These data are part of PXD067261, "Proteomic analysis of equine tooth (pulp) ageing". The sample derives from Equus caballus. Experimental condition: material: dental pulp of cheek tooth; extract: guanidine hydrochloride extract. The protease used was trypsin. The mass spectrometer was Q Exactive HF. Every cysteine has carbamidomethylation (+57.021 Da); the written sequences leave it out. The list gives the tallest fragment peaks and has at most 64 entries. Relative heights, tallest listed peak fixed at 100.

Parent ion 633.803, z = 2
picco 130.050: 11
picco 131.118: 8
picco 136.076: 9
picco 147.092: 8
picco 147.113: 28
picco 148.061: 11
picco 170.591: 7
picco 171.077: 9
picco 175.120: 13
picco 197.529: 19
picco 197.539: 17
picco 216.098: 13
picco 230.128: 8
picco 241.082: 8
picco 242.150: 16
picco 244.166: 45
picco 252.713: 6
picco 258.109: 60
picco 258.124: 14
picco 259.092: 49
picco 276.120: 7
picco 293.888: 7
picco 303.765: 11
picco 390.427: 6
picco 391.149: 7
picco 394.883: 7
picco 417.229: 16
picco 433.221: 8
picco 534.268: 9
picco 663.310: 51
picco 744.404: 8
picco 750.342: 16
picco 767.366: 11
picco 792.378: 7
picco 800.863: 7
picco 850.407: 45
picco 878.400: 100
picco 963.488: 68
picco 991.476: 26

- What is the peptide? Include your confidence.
  REFTESQLQE (very high, 99%)

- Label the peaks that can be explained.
  130.050: y1-H2O, 148.061: y1, 216.098: internal-SQ, 242.150: internal-QL, 258.109: y2-H2O, 259.092: y2-NH3, 276.120: y2, 433.221: b3, 534.268: b4, 663.310: b5, 750.342: b6, 850.407: a7, 878.400: b7, 963.488: a8, 991.476: b8

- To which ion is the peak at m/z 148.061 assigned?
  Identity of m/z 148.061: y1 - the last residue (E), charge 1+.

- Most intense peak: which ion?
  The identity of the m/z 878.400 peak is b7: the first 7 residues (REFTESQ), charge 1+.

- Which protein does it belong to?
  Transgelin (SIDT2, A0A5F5PZ70), residues 252 to 261.

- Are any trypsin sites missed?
  The count is 1, after R1.